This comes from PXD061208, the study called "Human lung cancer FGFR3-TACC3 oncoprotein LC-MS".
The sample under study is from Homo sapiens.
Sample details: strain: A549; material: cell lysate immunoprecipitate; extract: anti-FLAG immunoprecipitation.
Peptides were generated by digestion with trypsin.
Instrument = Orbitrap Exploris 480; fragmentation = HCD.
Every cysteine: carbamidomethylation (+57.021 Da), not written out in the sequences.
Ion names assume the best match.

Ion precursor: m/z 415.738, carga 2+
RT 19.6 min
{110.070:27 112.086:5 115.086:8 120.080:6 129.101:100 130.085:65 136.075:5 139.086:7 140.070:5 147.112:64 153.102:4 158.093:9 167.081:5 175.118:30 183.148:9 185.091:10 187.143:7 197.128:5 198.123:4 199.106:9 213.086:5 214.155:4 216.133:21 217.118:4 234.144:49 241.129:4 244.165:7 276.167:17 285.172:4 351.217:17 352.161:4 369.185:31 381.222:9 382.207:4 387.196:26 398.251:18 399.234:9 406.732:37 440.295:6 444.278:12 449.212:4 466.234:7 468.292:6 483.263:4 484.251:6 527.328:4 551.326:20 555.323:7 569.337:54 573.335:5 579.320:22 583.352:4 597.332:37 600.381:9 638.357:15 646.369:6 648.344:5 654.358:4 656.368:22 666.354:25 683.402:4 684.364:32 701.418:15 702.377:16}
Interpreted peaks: y1 147.112; y2 234.144; y4 444.278; y7 702.377; b2 216.133; b4 387.196; b5 484.251; b6 597.332; b7 684.364; y1-18 129.101; y1-17 130.085; y2-17 217.118; b2-18 198.123; b2-17 199.106; b4-18 369.185; b5-18 466.234; b6-18 579.320; b7-18 666.354; a6 569.337; a7 656.368; precursor-18^2+ 406.732; GNPL internal 382.207
First choice: KSGNPLSK
Estimated probability: 0.65
Could also be: KSGNLPSK [0.10]
The order of two neighbouring residues is in doubt.
Measured neutral mass: 829.461 Da